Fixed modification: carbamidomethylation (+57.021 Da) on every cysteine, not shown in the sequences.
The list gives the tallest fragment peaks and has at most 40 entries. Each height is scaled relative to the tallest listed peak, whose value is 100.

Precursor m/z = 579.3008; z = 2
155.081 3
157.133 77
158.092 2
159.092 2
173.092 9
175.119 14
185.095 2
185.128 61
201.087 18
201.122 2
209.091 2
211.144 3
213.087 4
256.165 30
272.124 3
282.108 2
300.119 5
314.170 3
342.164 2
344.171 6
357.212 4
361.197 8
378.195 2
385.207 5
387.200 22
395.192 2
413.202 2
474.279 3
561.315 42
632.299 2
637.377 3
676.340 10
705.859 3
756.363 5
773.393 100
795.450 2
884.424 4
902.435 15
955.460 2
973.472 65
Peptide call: AIAEPDSIWR
Confidence: very strong, 99%
Molecular formula: C52H80N14O16; Calculated monoisotopic mass: 1156.5877 Da; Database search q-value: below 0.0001; Protein: Lipoprotein, putative (SPO1154, Q5LUA1); Organism: Ruegeria pomeroyi; Observed mass: 1156.587 Da; Residues whose order the peaks leave open: A1-I2
Peak assignments: y1 (175.12), y2 (361.20), y3 (474.28), y4 (561.32), y5 (676.34), y6 (773.39), y6^2+ (387.20), y7 (902.44), y8 (973.47), b2 (185.13), b3 (256.17), b4 (385.21), y1-NH3 (158.09), y2-NH3 (344.17), y6-NH3 (756.36), y6-H2O^2+ (378.20), y7-H2O (884.42), y8-H2O (955.46), a2 (157.13), a4 (357.21), internal AE-CO (173.09), internal AE (201.09), internal SI (201.12), internal PD (213.09), internal PDS-H2O (282.11), internal PDS (300.12), internal IAE (314.17), internal PDSI (413.20), Imm-W (159.09)

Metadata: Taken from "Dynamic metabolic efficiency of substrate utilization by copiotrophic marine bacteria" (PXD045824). The study covers Alteromonas macleodii and Ruegeria pomeroyi DSS-3. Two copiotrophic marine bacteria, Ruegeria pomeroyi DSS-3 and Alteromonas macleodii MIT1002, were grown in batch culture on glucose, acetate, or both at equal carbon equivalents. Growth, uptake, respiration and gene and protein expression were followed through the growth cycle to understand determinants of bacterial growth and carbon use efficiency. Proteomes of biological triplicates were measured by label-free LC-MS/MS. Enzyme used for proteolysis: trypsin. Spectrometer: Orbitrap Fusion.